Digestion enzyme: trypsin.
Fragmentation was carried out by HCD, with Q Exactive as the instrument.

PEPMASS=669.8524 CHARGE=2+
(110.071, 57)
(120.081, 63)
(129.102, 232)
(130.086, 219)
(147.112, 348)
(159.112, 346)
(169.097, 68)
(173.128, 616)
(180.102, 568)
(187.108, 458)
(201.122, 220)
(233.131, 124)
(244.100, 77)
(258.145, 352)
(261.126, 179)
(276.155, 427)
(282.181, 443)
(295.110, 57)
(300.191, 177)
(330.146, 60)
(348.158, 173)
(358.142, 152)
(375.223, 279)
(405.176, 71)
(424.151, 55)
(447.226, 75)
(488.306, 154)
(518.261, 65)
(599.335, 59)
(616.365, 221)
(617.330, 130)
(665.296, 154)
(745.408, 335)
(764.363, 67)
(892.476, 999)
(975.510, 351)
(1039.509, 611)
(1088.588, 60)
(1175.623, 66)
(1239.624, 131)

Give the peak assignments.
imm. F 120.081, y1-H2O 129.102, y1-NH3 130.086, y1 147.112, a2 159.112, b2-H2O 169.097, int SI-CO 173.128, b2 187.108, int SI 201.122, int IM(ox)-CO 233.131, y2-H2O 258.145, int IM(ox) 261.126, y2 276.155, b3-H2O 282.181, int M(ox)F 295.110, b3 300.191, int SIM(ox)-H2O 330.146, int SIM(ox) 348.158, y3 375.223, int FEQ 405.176, int M(ox)FE 424.151, b4 447.226, y4 488.306, int FEQL 518.261, y5-NH3 599.335, y5 616.365, y6 745.408, y7 892.476, y8-CH4SO 975.510, y8 1039.509, y10-CH4SO 1175.623, y10 1239.624

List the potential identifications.
VSIM(ox)FEQLVEK
Certainty: 99%

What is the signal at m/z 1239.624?
Ion: y10. m/z: 1239.624. Corresponds to the last 10 residues (SIMFEQLVEK), charge 1+.

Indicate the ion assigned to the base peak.
The signal at m/z 892.476 corresponds to y7, namely the last 7 residues (FEQLVEK), charge 1+.

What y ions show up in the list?
y1, y2, y3, y4, y5, y6, y7, y8 and y10.